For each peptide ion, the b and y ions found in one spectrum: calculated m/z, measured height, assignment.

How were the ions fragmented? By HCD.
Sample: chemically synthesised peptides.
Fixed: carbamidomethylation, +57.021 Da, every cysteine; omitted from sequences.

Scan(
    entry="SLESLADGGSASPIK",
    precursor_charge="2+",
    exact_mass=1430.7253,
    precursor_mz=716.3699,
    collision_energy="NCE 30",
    msms=[
    (147.113, 11, "y1"),
    (201.123, 32, "b2"),
    (260.197, 3, "y2"),
    (330.166, 11, "b3"),
    (357.250, 15, "y3"),
    (417.198, 9, "b4"),
    (444.282, 6, "y4"),
    (515.319, 2, "y5"),
    (530.282, 3, "b5"),
    (659.372, 5, "y7"),
    (716.394, 100, "y8"),
    (831.421, 29, "y9"),
    (902.458, 51, "y10"),
    (1015.542, 10, "y11"),
    (1102.574, 20, "y12"),
    (1231.616, 11, "y13")
]
)

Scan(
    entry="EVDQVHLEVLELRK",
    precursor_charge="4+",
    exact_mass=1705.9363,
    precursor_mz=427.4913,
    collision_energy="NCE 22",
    msms=[
    (147.113, 1, "y1"),
    (208.653, 1, "y3 2+"),
    (229.118, 1, "b2"),
    (273.174, 1, "y4 2+"),
    (303.214, 1, "y2"),
    (329.716, 2, "y5 2+"),
    (379.250, 3, "y6 2+"),
    (379.564, 8, "y9 3+"),
    (411.211, 1, "b7 2+"),
    (412.587, 27, "y10 3+"),
    (416.298, 3, "y3"),
    (443.771, 1, "y7 2+"),
    (455.273, 9, "y11 3+"),
    (475.733, 1, "b8 2+"),
    (493.616, 100, "y12 3+"),
    (500.314, 5, "y8 2+"),
    (525.267, 1, "b9 2+"),
    (526.638, 3, "y13 3+"),
    (545.341, 7, "y4"),
    (568.843, 9, "y9 2+"),
    (618.377, 9, "y10 2+"),
    (658.425, 3, "y5"),
    (682.406, 1, "y11 2+"),
    (739.920, 1, "y12 2+"),
    (757.493, 1, "y6"),
    (821.415, 2, "b7"),
    (886.536, 1, "y7"),
    (999.620, 1, "y8")
]
)

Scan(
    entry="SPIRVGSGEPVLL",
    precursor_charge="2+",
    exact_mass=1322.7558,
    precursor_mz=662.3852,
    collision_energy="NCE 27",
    msms=[
    (132.102, 4, "y1"),
    (185.092, 2, "b2"),
    (245.186, 69, "y2"),
    (298.176, 2, "b3"),
    (344.254, 1, "y3"),
    (377.714, 1, "b8 2+"),
    (441.307, 33, "y4"),
    (442.235, 14, "b9 2+"),
    (454.277, 6, "b4"),
    (490.762, 99, "b10 2+"),
    (540.296, 67, "b11 2+"),
    (553.346, 7, "b5"),
    (570.343, 1, "y11 2+"),
    (570.350, 1, "y5"),
    (596.838, 42, "b12 2+"),
    (610.367, 5, "b6"),
    (618.869, 1, "y12 2+"),
    (697.399, 3, "b7"),
    (714.403, 1, "y7"),
    (754.421, 3, "b8"),
    (771.425, 1, "y8"),
    (870.493, 2, "y9"),
    (883.463, 78, "b9"),
    (980.516, 1, "b10"),
    (1026.594, 2, "y10"),
    (1079.584, 100, "b11"),
    (1139.678, 1, "y11"),
    (1192.668, 7, "b12")
]
)

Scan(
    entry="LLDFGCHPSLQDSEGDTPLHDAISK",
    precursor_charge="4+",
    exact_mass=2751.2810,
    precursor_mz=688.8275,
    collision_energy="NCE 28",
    msms=[
    (147.113, 7, "y1"),
    (227.175, 37, "b2"),
    (234.145, 17, "y2"),
    (335.680, 2, "y6 2+"),
    (342.202, 19, "b3"),
    (347.229, 2, "y3"),
    (418.266, 2, "y4"),
    (440.748, 14, "y8 2+"),
    (491.272, 23, "y9 2+"),
    (533.293, 5, "y5"),
    (546.292, 2, "b5"),
    (548.785, 2, "y10 2+"),
    (577.296, 8, "y11 2+"),
    (637.309, 6, "y18 3+"),
    (641.817, 4, "y12 2+"),
    (670.352, 9, "y6"),
    (682.996, 8, "y19 3+"),
    (685.333, 12, "y13 2+"),
    (742.847, 7, "y14 2+"),
    (755.346, 15, "y21 3+"),
    (804.369, 21, "y22 3+"),
    (842.712, 100, "y23 3+"),
    (843.382, 95, "b7"),
    (880.406, 21, "y24 3+"),
    (955.461, 13, "y18 2+"),
    (981.536, 4, "y9"),
    (1153.585, 6, "y11")
]
)

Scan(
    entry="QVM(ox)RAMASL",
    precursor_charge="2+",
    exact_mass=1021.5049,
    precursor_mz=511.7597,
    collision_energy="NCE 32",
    msms=[
    (132.102, 61, "y1"),
    (219.134, 100, "y2"),
    (228.134, 7, "b2"),
    (266.139, 2, "b4 2+"),
    (290.171, 6, "y3"),
    (301.658, 10, "b5 2+"),
    (367.178, 5, "b6 2+"),
    (402.696, 5, "b7 2+"),
    (446.212, 17, "b8 2+"),
    (531.271, 4, "b4"),
    (602.308, 13, "b5"),
    (648.350, 12, "y6"),
    (733.348, 22, "b6"),
    (795.385, 32, "y7"),
    (804.385, 30, "b7"),
    (891.418, 13, "b8"),
    (894.454, 7, "y8")
]
)

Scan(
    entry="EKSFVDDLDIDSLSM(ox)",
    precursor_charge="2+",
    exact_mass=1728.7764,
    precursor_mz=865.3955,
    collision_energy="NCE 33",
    msms=[
    (166.053, 47, "y1"),
    (253.085, 100, "y2"),
    (258.145, 5, "b2"),
    (345.177, 3, "b3"),
    (366.169, 6, "y3"),
    (453.201, 3, "y4"),
    (492.245, 2, "b4"),
    (525.243, 1, "b9 2+"),
    (568.228, 2, "y5"),
    (591.314, 5, "b5"),
    (639.298, 1, "b11 2+"),
    (681.312, 1, "y6"),
    (682.814, 1, "b12 2+"),
    (706.341, 4, "b6"),
    (796.339, 1, "y7"),
    (821.368, 4, "b7"),
    (934.452, 4, "b8"),
    (1049.479, 11, "b9"),
    (1162.563, 4, "b10"),
    (1277.590, 5, "b11"),
    (1364.622, 3, "b12"),
    (1477.706, 2, "b13"),
    (1564.738, 1, "b14")
]
)

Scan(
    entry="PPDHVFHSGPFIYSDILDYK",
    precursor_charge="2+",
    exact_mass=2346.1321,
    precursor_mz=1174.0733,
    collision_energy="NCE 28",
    msms=[
    (147.113, 3, "y1"),
    (310.140, 8, "b3"),
    (310.176, 28, "y2"),
    (425.203, 13, "y3"),
    (447.199, 10, "b4"),
    (538.287, 16, "y4"),
    (546.267, 21, "b5"),
    (651.371, 18, "y5"),
    (666.330, 9, "b12 2+"),
    (693.336, 13, "b6"),
    (830.394, 18, "b7"),
    (848.891, 29, "b15 2+"),
    (853.430, 6, "y7"),
    (905.433, 13, "b16 2+"),
    (917.426, 10, "b8"),
    (961.975, 12, "b17 2+"),
    (974.448, 5, "b9"),
    (1016.494, 15, "y8"),
    (1019.489, 100, "b18 2+"),
    (1019.507, 100, "y17 2+"),
    (1077.021, 13, "y18 2+"),
    (1101.021, 23, "b19 2+"),
    (1125.547, 10, "y19 2+"),
    (1331.653, 4, "b12"),
    (1517.752, 5, "y13")
]
)

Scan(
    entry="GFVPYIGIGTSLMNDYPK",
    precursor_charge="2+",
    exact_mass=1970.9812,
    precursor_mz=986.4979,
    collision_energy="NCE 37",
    msms=[
    (147.113, 23, "y1"),
    (205.097, 80, "b2"),
    (244.166, 100, "y2"),
    (304.166, 18, "b3"),
    (401.218, 5, "b4"),
    (407.229, 38, "y3"),
    (522.256, 19, "y4"),
    (636.299, 34, "y5"),
    (767.339, 28, "y6"),
    (880.423, 12, "y7"),
    (967.455, 16, "y8"),
    (1068.503, 12, "y9"),
    (1125.525, 55, "y10"),
    (1238.609, 10, "y11"),
    (1295.630, 45, "y12"),
    (1408.714, 15, "y13"),
    (1571.777, 3, "y14"),
    (1668.830, 3, "y15")
]
)

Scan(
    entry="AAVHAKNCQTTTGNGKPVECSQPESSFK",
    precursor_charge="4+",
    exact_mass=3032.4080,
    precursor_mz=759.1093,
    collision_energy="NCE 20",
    msms=[
    (347.674, 13, "y6 2+"),
    (379.209, 26, "b4"),
    (490.740, 36, "b9 2+"),
    (541.264, 78, "b10 2+"),
    (591.788, 48, "b11 2+"),
    (612.644, 34, "b18 3+"),
    (642.312, 57, "b12 2+"),
    (655.658, 21, "b19 3+"),
    (670.822, 14, "b13 2+"),
    (694.341, 82, "y6"),
    (727.844, 16, "b14 2+"),
    (780.699, 62, "b22 3+"),
    (820.402, 50, "b16 2+"),
    (847.396, 23, "y15 2+"),
    (862.064, 25, "y23 3+"),
    (875.907, 67, "y16 2+"),
    (885.743, 63, "y24 3+"),
    (926.431, 91, "y17 2+"),
    (931.429, 44, "y25 3+"),
    (976.955, 100, "y18 2+"),
    (1027.478, 45, "y19 2+"),
    (1069.462, 17, "y9"),
    (1171.523, 15, "y21 2+"),
    (1198.505, 18, "y10")
]
)

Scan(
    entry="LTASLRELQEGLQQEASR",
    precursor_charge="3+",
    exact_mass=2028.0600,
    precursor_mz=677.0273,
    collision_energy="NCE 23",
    msms=[
    (175.119, 1, "y1"),
    (215.139, 26, "b2"),
    (262.151, 8, "y2"),
    (295.648, 4, "y5 2+"),
    (333.188, 11, "y3"),
    (359.678, 12, "y6 2+"),
    (373.208, 1, "b4"),
    (416.220, 7, "y7 2+"),
    (442.764, 2, "b8 2+"),
    (444.730, 5, "y8 2+"),
    (462.231, 17, "y4"),
    (506.793, 13, "b9 2+"),
    (509.252, 7, "y9 2+"),
    (571.314, 16, "b10 2+"),
    (573.281, 7, "y10 2+"),
    (590.289, 36, "y5"),
    (599.825, 32, "b11 2+"),
    (656.367, 15, "b12 2+"),
    (718.348, 45, "y6"),
    (720.396, 16, "b13 2+"),
    (771.436, 4, "b7"),
    (772.395, 8, "y13 2+"),
    (784.426, 8, "b14 2+"),
    (828.937, 8, "y14 2+"),
    (831.432, 7, "y7"),
    (848.947, 5, "b15 2+"),
    (872.453, 27, "y15 2+"),
    (884.520, 11, "b8"),
    (888.453, 22, "y8"),
    (907.971, 100, "y16 2+"),
    (958.495, 26, "y17 2+"),
    (1012.579, 11, "b9"),
    (1017.496, 14, "y9"),
    (1141.621, 6, "b10"),
    (1145.555, 3, "y10"),
    (1198.643, 12, "b11"),
    (1311.727, 8, "b12")
]
)

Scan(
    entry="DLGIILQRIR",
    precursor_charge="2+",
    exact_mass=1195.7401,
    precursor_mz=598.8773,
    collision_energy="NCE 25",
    msms=[
    (175.119, 12, "y1"),
    (229.118, 2, "b2"),
    (286.140, 7, "b3"),
    (288.203, 2, "y2"),
    (399.224, 6, "b4"),
    (399.769, 1, "y6 2+"),
    (484.822, 5, "y8 2+"),
    (512.308, 3, "b5"),
    (541.364, 100, "y9 2+"),
    (572.363, 1, "y4"),
    (625.392, 1, "b6"),
    (685.447, 2, "y5"),
    (798.531, 2, "y6"),
    (909.552, 1, "b8"),
    (1022.636, 4, "b9")
]
)